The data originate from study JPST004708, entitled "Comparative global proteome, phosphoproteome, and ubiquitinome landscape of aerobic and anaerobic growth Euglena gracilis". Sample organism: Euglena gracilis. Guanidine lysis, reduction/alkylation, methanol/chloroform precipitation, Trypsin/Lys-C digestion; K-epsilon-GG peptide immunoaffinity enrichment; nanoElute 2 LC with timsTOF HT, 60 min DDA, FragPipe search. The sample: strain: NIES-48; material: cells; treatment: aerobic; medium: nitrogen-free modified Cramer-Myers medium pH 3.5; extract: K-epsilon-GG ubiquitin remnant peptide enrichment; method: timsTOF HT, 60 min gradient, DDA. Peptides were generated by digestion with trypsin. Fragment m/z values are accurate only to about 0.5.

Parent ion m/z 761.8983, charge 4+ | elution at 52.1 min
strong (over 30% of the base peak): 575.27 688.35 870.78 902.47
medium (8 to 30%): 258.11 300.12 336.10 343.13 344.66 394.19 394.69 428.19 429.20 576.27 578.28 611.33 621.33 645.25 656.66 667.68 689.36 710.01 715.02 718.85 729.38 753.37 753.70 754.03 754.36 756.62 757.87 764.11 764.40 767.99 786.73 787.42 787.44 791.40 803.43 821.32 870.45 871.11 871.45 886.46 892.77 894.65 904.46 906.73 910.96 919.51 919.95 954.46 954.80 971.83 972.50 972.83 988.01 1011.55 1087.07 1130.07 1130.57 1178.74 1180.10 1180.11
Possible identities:
1. MGFVYFKKAEEALKAVAMQDVLFSHGK (90%)
Mods: none
Chemical formula: C141H218N34O37S2
Precursor mass error: -0.7 ppm
Share of listed intensity explained: 34%
Bond coverage: 8 of 26
From protein: 40S small subunit ribosomal protein Eug1 (A0A7L5NZU5)
Location: 171-197
Order taken from the database: M1-F3, Y5-K7, K8-Q19, S24-K27
Ion assignments: 336.10 [b3]; 344.66 [y6(2+)]; 394.19 [y7(2+)]; 428.19 [y4]; 575.27 [y5]; 576.27 [y5 M+1]; 688.35 [y6]; 689.36 [y6 M+1]; 787.44 [y7]; 870.78 [y23(3+)]; 902.47 [y8]; 1087.07 [y20(2+)]